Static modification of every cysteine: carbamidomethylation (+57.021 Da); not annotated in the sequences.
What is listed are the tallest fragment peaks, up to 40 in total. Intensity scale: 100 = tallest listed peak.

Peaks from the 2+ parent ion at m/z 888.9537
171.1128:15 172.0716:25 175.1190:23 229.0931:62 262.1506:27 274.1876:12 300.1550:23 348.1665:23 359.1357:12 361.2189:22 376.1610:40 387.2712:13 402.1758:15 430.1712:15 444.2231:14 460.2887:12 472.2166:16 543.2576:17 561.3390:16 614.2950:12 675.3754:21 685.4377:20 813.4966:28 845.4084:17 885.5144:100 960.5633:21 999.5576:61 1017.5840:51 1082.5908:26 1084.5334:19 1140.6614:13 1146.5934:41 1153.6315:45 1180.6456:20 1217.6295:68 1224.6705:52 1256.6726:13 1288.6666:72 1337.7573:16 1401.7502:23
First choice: NGGFLAAM[Oxidation]NPLNTVVSR (0.99)
Modifications: oxidation on M8
Formula: C76H125N23O24S
Calculated mass: 1775.8989 Da
Precursor mass error: -3.4 ppm
Matched intensity: 75%
Bonds covered: 14 of 16
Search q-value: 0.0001
Observed mass: 1775.893 Da
Assigned peaks:
171.1128 15 n/a
172.0716 25 b2
175.1190 23 y1
229.0931 62 b3
262.1506 27 y2
274.1876 12 n/a
300.1550 23 n/a
348.1665 23 a4
359.1357 12 b4-NH3
361.2189 22 y3
376.1610 40 b4
387.2712 13 n/a
402.1758 15 n/a
430.1712 15 n/a
444.2231 14 n/a
460.2887 12 y4
472.2166 16 b5-NH3
543.2576 17 b6-NH3
561.3390 16 y5
614.2950 12 b7-NH3
675.3754 21 y6
685.4377 20 n/a
813.4966 28 n/a
845.4084 17 n/a
885.5144 100 y8
960.5633 21 n/a
999.5576 61 y9
1017.5840 51 n/a
1082.5908 26 y10-CH4SO
1084.5334 19 b11-H2O
1140.6614 13 n/a
1146.5934 41 y10
1153.6315 45 y11-CH4SO
1180.6456 20 n/a
1217.6295 68 y11
1224.6705 52 y12-CH4SO
1256.6726 13 n/a
1288.6666 72 y12
1337.7573 16 y13-CH4SO
1401.7502 23 y13

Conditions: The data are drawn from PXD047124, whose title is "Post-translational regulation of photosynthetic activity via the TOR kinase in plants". The sample was obtained from Nicotiana benthamiana. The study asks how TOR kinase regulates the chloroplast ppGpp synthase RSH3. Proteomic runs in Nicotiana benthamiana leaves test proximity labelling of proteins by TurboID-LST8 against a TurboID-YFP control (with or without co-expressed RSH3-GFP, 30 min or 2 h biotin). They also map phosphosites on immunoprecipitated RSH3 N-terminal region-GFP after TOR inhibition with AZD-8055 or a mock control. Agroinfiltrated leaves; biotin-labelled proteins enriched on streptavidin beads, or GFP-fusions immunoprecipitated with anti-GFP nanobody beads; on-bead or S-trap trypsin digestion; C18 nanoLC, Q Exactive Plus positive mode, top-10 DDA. Cleaved with trypsin. Fragmentation was done with HCD.